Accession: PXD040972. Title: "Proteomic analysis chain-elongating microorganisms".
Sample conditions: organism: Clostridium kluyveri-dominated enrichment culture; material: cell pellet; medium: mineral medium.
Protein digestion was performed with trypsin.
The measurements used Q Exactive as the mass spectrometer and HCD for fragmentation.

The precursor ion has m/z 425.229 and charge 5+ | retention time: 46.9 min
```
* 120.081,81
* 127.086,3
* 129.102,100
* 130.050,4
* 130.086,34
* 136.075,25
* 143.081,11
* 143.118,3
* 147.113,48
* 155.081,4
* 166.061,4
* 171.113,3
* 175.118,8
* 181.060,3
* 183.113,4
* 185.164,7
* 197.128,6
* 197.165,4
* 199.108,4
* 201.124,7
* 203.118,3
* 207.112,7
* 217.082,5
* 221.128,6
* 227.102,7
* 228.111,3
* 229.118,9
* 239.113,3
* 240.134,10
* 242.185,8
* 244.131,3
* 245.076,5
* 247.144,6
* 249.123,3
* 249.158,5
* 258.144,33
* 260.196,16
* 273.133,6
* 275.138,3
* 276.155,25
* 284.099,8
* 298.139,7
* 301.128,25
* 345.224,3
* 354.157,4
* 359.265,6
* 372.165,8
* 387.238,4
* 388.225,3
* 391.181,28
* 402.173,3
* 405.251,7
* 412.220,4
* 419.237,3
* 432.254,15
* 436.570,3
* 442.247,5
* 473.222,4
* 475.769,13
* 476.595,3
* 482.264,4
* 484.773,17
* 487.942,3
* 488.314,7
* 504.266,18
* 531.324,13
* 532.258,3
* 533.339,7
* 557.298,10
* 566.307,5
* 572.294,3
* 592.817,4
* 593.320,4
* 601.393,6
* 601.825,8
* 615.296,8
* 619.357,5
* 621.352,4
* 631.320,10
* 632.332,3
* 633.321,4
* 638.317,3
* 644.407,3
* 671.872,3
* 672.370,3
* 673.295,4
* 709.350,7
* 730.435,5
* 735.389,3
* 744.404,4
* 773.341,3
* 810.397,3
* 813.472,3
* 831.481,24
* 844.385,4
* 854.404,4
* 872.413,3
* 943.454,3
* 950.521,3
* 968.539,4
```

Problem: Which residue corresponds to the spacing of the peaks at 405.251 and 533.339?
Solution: The distance between the peaks is 128.088, which fits the residue mass of lysine (K), 128.095.

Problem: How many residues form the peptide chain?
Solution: The peptide has 18 residues.

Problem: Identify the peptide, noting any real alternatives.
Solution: KYLKPGEKPEATFELDEK
Assignment confidence: 90%

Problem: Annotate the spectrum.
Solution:
| m/z | ion |
|---|---|
| 147.113 | y1 |
| 276.155 | y2 |
| 391.181 | y3 |
| 504.266 | y4 |
| 633.321 | y5 |
| 405.251 | b3 |
| 533.339 | b4 |
| 621.352 | b11^2+ |
| 671.872 | b12^2+ |
| 129.102 | y1-H2O |
| 130.086 | y1-NH3 |
| 258.144 | y2-H2O |
| 615.296 | y5-H2O |
| 532.258 | y9-H2O^2+ |
| 709.350 | y12-H2O^2+ |
| 275.138 | b2-NH3 |
| 387.238 | b3-H2O |
| 388.225 | b3-NH3 |
| 298.139 | internal PEA |
| 412.220 | internal KPGE |
| 638.317 | internal PGEKPE |
| 120.081 | Imm-F |
| 136.075 | Imm-Y |
| 672.370 | b12^2+ isotope |

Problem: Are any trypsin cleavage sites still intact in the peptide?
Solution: Yes, 1; the enzyme did not cut after K1.

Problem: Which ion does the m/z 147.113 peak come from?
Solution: m/z 147.113: y1, the last residue (K), charge 1+.

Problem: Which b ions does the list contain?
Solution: b3, b4, b11 and b12.